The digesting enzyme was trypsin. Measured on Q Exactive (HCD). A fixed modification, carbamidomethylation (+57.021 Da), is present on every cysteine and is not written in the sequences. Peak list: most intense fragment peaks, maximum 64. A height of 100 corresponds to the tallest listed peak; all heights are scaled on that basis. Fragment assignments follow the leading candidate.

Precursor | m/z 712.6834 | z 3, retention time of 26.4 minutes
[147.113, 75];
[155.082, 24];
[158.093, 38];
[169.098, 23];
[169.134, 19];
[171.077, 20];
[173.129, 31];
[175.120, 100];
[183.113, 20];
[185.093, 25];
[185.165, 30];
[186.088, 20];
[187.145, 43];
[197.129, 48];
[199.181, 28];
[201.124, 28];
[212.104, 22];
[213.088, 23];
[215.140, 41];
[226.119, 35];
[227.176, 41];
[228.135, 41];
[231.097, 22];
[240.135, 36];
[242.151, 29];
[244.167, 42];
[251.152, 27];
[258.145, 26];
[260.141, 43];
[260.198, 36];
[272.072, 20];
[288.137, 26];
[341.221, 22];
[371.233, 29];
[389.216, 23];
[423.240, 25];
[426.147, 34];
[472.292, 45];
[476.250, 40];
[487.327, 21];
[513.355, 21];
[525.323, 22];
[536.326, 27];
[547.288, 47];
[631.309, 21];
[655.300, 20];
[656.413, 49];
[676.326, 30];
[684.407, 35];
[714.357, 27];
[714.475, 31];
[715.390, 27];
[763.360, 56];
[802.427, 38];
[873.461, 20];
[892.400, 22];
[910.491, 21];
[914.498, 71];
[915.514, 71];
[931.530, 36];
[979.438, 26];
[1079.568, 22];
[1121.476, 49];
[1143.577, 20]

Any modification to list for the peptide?
Modifications to report: none.

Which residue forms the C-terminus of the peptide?
K (lysine).

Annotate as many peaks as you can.
y1 (147.113); y5 (389.216); y6 (476.250); y7 (547.288); y8 (676.326); y9 (763.360); y10 (892.400); y11 (979.438); y14^2 (655.300); b2 (215.140); b4 (423.240); b5 (536.326); y2-NH3 (201.124); y3-NH3 (258.145); b2-H2O (197.129); b9-H2O (910.491); a2 (187.145); internal GGA (186.088)

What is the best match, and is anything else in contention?
TLAHLFSGTQTSESEASGGGAK
Confidence in the match: high, 99%

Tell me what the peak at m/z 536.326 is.
m/z 536.326 is assigned as b5, that is, the first 5 residues (TLAHL), charge 1+.

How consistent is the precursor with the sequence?
The calculated value is m/z 712.6783, and the resulting error is +7.1 ppm.

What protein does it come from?
Myosin-2 (Myh2, H0V2N7, Cavia porcellus), residues 620 to 641.

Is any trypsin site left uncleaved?
None.